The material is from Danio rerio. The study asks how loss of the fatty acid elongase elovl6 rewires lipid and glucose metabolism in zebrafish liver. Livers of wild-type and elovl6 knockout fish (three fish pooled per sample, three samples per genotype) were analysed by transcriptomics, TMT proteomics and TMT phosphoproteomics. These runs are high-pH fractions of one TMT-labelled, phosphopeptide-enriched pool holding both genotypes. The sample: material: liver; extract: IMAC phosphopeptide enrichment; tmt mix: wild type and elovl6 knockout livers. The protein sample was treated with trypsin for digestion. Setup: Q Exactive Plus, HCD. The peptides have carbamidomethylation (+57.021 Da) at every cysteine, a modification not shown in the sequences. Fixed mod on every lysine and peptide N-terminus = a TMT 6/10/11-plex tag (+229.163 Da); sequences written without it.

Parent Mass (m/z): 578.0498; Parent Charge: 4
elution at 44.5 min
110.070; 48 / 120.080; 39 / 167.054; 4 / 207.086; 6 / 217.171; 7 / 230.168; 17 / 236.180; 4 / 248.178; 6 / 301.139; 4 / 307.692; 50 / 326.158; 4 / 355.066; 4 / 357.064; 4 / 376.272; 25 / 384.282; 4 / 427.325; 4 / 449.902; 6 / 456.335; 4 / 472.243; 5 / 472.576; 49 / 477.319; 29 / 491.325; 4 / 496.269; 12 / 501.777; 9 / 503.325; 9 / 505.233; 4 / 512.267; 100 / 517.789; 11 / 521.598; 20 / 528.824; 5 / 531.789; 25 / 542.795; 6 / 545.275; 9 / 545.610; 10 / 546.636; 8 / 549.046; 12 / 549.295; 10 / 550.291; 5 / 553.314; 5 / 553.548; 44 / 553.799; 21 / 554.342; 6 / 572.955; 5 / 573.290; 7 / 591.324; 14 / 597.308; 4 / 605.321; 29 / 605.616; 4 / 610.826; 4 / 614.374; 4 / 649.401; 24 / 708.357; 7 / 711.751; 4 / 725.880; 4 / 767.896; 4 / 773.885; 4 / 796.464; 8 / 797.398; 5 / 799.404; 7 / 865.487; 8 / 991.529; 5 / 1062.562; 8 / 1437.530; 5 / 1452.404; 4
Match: RIDFTEAFHS(+79.97)FATTK
Certainty: near certain
Modifications: phosphorylation on S10; Chemical formula: C97[13C]8H160N23[15N]2O31P; Monoisotopic mass: 2308.1659 Da; Mass error: +1.8 ppm; Explained intensity: 52%; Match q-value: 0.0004; From protein: Lysosome membrane protein 2a (scarb2a, Q8JGR8); Residues: 477-491; Taxon: Danio rerio; Measured neutral mass: 2308.170 Da; Residues the ladder does not order: R1-D3, F4-E6, H9-S10, A12-T13
Ions assigned:
mz,ion
110.070,Imm-H
120.080,Imm-F
230.168,whole tag
307.692,b3++
376.272,y1
477.319,y2
496.269,b6++
501.777,y7-H3PO4++
505.233,b10+++
531.789,b7++
553.548,precursor-H3PO4++++
553.799,precursor-H3PO4++++ iso1
605.321,b8++
610.826,y9-H3PO4++
614.374,b3
649.401,y4
708.357,b10-H3PO4++
725.880,y11-H3PO4++
796.464,y5
799.404,y12-H3PO4++
865.487,y6-H3PO4
991.529,b6
1062.562,b7